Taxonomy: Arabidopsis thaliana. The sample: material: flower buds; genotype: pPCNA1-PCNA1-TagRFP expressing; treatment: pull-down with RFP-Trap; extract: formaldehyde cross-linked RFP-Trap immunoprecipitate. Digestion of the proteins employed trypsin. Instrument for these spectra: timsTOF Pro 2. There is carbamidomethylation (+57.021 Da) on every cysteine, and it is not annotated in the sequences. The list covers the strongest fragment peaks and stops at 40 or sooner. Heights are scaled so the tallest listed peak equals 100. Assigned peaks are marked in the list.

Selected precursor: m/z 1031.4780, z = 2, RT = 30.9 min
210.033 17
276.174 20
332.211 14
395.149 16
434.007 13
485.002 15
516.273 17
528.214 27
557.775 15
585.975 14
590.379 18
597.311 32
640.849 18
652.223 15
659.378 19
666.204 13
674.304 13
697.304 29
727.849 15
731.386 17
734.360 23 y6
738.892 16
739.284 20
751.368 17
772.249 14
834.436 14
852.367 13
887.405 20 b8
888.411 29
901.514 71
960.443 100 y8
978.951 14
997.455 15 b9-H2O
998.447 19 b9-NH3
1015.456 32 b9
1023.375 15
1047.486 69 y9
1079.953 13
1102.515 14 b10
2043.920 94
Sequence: NVESTENLQSPESANWTR (60%)
Observed mass: 2060.941 Da